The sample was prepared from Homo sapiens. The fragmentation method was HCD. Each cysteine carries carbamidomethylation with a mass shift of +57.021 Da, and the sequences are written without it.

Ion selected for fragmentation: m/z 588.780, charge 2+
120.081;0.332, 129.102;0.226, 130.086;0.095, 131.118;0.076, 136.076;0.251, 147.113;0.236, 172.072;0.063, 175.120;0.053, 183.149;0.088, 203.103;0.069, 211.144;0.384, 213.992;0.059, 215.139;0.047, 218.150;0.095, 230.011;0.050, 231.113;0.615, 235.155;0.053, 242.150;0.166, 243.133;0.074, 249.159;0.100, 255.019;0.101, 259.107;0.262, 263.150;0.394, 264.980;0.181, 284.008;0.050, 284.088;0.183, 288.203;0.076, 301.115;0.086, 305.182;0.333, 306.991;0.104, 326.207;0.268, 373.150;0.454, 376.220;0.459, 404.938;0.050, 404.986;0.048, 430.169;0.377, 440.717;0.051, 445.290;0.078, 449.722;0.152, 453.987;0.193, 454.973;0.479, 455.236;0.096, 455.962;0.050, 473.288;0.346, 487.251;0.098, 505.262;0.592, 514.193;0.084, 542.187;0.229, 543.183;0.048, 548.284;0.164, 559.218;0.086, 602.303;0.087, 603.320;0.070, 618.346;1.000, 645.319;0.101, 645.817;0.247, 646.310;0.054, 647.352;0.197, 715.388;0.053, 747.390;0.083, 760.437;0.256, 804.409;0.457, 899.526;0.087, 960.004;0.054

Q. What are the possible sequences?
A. [-17.0265]-QFNGELEASAK (firm)

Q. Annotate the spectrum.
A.
  147.11 y1
  218.15 y2
  305.18 y3
  376.22 y4
  505.26 y5
  618.35 y6
  747.39 y7
  804.41 y8
  259.11 b2
  373.15 b3
  430.17 b4
  559.22 b5
  129.10 y1-H2O
  130.09 y1-NH3
  487.25 y5-H2O
  542.19 b5-NH3
  231.11 a2
  172.07 NG internal
  215.14 EL-CO internal
  243.13 EL internal
  301.12 NGE internal
  120.08 imm(F)

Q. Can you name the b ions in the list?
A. b2, b3, b4 and b5.

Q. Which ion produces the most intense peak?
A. That peak, m/z 618.346, is y6: the last 6 residues (LEASAK), charge 1+.

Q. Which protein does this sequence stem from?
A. Bcl-2-like protein 15 (BCL2L15, Q5TBC7), residues 63 to 73.